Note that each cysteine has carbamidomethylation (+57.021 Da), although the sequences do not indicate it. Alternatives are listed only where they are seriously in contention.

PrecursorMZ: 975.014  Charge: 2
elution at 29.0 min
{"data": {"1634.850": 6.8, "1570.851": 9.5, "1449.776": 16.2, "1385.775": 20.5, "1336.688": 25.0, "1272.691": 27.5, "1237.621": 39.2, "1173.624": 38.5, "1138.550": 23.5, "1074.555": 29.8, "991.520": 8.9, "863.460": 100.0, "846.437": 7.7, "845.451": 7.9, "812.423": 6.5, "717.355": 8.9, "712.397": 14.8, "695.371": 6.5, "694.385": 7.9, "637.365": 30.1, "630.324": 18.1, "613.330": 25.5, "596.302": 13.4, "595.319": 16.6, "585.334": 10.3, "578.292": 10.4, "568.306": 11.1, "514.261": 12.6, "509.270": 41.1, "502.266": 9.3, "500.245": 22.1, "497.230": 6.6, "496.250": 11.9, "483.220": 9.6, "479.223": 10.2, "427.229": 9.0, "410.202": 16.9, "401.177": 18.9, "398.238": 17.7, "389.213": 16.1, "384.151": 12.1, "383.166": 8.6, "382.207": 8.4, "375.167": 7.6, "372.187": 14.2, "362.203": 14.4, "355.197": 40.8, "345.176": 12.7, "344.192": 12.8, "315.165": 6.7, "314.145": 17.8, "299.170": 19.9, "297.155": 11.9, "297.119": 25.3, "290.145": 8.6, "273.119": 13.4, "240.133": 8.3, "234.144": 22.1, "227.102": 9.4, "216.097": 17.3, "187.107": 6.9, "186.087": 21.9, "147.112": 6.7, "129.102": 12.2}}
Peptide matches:
1. VSQGQLVVM(ox)QPEKFQSK: confident, 99%
PTMs: oxidation on M9 | Formula: C85H141N23O27S | Intensity explained: 84% | From protein: Protein disulfide-isomerase A4 (PDIA4, P13667) | Observed mass: 1948.013 Da
Marked peaks:
ion	m/z
y(1)-H2O	129.10
y(1)	147.11
int QG	186.09
b(2)	187.11
int SQ	216.10
int PE	227.10
y(2)	234.14
int SQG	273.12
b(3)-H2O	297.16
int GQL	299.17
int QGQ	314.15
b(3)	315.17
y(3)-H2O	344.19
y(3)-NH3	345.18
int PEK	355.20
y(3)	362.20
b(4)	372.19
int VM(ox)Q	375.17
int GQLV	398.24
int SQGQ	401.18
int QGQL	427.23
b(5)-NH3	483.22
b(5)	500.25
int PEKF	502.27
y(4)	509.27
a(6)	585.33
b(6)-H2O	595.32
b(6)-NH3	596.30
b(6)	613.33
int PEKFQ	630.32
y(5)	637.37
b(7)-H2O	694.39
b(7)-NH3	695.37
b(7)	712.40
int PEKFQS	717.36
y(7)-H2O	845.45
y(7)-NH3	846.44
y(7)	863.46
y(8)	991.52
y(9)-CH4SO	1074.56
y(9)	1138.55
y(10)-CH4SO	1173.62
y(10)	1237.62
y(11)-CH4SO	1272.69
y(11)	1336.69
y(12)-CH4SO	1385.78
y(12)	1449.78
y(14)-CH4SO	1570.85
y(14)	1634.85

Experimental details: The sample was prepared from Homo sapiens. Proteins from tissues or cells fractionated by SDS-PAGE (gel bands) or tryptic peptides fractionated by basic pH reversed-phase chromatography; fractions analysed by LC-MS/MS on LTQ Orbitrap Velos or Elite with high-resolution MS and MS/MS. Sample conditions: clinical group: histologically normal; time: fetal; material: heart; extract: basic reversed-phase peptide fractionation; method: basic reversed-phase fractionation, LTQ Orbitrap Elite; fraction: 07. Enzymatic digestion was performed using trypsin. Ions fragmented via HCD.